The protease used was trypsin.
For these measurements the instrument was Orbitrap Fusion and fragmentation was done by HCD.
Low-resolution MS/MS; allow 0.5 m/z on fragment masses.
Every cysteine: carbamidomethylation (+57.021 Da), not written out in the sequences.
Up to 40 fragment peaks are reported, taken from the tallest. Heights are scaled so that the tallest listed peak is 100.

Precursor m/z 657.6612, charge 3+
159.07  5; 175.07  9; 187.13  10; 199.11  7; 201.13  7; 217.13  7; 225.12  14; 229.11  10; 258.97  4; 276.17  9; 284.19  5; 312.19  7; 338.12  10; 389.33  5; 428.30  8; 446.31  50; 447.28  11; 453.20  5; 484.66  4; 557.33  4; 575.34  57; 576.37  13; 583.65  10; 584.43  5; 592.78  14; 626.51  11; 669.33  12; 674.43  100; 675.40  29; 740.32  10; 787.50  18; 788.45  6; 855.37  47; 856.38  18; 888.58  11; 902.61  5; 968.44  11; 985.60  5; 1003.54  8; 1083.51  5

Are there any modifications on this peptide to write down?
No reportable modification.

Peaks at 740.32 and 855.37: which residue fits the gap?
Peak-to-peak difference 115.05; matches aspartate (D), residue mass 115.03.

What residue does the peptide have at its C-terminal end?
Arginine (R).

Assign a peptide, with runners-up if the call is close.
SHLDTDADLDTIVEGLTR
ID confidence: very high

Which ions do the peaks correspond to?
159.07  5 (none); 175.07  9 (y1); 187.13  10 (none); 199.11  7 (none); 201.13  7 (none); 217.13  7 (none); 225.12  14 (b2); 229.11  10 (none); 258.97  4 (none); 276.17  9 (y2); 284.19  5 (none); 312.19  7 (none); 338.12  10 (b3); 389.33  5 (y3); 428.30  8 (none); 446.31  50 (y4); 447.28  11 (y4 M+1); 453.20  5 (b4); 484.66  4 (b9++); 557.33  4 (y5-H2O); 575.34  57 (y5); 576.37  13 (y5 M+1); 583.65  10 (none); 584.43  5 (none); 592.78  14 (b11++); 626.51  11 (none); 669.33  12 (b6); 674.43  100 (y6); 675.40  29 (y6 M+1); 740.32  10 (b7); 787.50  18 (y7); 788.45  6 (y7 M+1); 855.37  47 (b8); 856.38  18 (b8 M+1); 888.58  11 (y8); 902.61  5 (none); 968.44  11 (b9); 985.60  5 (y9-H2O); 1003.54  8 (y9); 1083.51  5 (b10)

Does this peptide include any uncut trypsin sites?
No missed cleavages.

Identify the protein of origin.
Phenylalanine--tRNA ligase beta subunit (pheT, A0ABU5LQX9, Sphingomonas sanguinis), residues 10 to 27.

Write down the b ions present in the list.
b2, b3, b4, b6, b7, b8, b9, b10 and b11.

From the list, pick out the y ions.
y1, y2, y3, y4, y5, y6, y7, y8 and y9.